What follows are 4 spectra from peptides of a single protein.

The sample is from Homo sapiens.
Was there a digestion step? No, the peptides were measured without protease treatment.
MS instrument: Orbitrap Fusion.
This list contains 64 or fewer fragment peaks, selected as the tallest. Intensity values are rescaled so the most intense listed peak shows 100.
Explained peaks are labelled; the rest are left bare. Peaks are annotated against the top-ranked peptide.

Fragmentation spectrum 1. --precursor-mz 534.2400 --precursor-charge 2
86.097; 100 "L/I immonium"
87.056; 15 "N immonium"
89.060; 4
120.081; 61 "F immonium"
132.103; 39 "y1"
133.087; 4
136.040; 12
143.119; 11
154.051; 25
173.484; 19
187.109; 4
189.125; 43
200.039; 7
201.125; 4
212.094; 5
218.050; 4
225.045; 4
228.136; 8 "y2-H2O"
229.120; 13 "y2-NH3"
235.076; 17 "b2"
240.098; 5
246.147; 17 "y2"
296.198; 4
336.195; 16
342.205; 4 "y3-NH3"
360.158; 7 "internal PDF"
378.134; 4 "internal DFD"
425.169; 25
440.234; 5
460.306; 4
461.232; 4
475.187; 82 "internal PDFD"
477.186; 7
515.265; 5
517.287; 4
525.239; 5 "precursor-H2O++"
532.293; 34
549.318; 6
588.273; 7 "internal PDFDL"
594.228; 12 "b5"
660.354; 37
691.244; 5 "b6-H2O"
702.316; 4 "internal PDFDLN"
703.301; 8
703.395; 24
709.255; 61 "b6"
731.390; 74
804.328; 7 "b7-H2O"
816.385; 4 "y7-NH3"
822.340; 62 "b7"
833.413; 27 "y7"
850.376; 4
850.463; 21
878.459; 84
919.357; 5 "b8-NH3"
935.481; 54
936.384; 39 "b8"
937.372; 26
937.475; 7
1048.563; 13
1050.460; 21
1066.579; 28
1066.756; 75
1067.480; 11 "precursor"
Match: SM(ox)PDFDLNL (99%)

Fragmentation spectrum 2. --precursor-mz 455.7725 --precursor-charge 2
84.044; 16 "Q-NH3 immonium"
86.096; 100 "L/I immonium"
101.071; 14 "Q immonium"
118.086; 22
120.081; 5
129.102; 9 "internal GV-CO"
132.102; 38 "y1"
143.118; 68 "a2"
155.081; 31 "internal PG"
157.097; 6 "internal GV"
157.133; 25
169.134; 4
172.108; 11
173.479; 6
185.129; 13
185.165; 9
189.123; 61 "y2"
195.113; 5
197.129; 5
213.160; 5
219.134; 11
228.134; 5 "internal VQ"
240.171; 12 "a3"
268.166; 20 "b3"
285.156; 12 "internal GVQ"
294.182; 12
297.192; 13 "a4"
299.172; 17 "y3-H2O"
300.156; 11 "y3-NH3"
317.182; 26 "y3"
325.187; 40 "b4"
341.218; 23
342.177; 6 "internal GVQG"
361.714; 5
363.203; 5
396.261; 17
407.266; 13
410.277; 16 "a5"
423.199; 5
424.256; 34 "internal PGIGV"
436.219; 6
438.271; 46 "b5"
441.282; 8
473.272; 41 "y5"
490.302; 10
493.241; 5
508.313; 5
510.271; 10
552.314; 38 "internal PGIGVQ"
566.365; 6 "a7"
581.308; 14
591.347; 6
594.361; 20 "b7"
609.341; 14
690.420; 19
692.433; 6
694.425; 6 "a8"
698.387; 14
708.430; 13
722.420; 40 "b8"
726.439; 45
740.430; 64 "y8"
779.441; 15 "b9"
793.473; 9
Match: GLPGIGVQGL (99%)

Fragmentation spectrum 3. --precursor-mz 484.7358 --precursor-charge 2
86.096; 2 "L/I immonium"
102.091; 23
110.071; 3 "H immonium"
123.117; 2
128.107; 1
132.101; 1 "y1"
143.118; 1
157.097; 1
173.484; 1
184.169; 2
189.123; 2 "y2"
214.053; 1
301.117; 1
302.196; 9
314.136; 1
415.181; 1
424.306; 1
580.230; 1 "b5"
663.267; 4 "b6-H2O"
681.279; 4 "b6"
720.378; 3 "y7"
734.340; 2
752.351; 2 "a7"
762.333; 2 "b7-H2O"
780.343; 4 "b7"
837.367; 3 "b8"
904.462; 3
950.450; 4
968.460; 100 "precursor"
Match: TM(ox)GHHTVGL (99%)

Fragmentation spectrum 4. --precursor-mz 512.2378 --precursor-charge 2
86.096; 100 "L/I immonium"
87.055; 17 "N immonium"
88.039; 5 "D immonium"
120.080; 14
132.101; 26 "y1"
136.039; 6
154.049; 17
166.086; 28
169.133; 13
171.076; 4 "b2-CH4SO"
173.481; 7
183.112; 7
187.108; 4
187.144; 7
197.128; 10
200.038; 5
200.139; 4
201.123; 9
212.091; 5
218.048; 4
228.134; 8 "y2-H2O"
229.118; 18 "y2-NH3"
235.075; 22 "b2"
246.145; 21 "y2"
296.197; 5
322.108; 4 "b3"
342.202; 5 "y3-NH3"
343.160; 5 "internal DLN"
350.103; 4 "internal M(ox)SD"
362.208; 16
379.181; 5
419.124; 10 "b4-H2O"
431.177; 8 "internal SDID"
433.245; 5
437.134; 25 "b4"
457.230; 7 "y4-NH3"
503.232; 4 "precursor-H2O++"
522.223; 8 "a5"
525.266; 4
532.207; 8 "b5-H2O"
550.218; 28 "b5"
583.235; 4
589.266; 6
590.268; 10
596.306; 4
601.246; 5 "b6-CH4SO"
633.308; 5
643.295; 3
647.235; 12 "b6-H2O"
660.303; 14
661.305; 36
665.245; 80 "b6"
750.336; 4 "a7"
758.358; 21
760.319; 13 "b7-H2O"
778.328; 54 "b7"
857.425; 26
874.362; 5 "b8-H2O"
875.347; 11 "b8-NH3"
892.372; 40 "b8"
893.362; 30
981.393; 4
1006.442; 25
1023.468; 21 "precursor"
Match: SM(ox)SDIDLNL (99%)
Looks chimeric with: VM(ox)ADGVAPVF [z=2] - 166.09 = y1, 362.21 = y3, 433.25 = y4, 589.27 = b6, 660.30 = b7

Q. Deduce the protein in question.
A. Neuroblast differentiation-associated protein AHNAK (AHNAK, Q09666).